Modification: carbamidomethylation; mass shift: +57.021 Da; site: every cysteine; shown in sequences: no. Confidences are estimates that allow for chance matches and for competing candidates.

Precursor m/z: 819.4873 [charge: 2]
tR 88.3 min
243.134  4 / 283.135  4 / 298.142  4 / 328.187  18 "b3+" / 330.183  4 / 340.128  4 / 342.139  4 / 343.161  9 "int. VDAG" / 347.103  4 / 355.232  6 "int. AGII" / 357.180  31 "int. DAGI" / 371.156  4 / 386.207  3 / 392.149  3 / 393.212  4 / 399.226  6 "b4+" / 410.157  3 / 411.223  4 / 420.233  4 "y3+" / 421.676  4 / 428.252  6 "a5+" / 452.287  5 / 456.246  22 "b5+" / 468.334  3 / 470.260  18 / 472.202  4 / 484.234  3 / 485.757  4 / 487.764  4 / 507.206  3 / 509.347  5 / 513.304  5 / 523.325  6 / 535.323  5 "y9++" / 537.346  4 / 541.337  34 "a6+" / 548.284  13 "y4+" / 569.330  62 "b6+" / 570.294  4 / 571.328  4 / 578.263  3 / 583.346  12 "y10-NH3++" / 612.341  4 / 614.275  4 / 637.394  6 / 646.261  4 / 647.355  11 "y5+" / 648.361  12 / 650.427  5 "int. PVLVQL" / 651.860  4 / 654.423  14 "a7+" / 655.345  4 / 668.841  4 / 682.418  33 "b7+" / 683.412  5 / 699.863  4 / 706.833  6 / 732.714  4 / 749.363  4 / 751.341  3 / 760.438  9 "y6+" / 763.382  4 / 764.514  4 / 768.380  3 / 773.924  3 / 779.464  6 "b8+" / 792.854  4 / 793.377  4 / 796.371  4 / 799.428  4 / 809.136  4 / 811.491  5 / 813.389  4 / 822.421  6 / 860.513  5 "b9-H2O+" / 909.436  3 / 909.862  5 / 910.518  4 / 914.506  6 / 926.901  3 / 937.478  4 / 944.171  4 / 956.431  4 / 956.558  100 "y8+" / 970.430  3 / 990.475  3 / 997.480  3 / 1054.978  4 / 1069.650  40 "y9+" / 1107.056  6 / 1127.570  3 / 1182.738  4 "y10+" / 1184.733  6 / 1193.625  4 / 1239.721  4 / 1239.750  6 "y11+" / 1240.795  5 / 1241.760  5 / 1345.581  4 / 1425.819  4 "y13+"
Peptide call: LVDAGIIPVLVQLCK
Probability: 0.99
Molecular formula: C75H132N18O20S
Calculated monoisotopic mass: 1636.9586 Da
Precursor mass error: +0.9 ppm
Intensity explained: 58%
Bonds covered: 11 of 14
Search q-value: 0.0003
Neutral mass: 1636.960 Da
Order taken from the database: L1-V2, L13-K15

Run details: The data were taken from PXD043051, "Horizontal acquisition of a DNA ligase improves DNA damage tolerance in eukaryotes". Taxonomy: Adineta vaga. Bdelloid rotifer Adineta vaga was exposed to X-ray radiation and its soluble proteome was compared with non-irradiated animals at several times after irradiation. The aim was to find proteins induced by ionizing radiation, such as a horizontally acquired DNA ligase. The protease used was trypsin. MS/MS acquired on timsTOF Pro.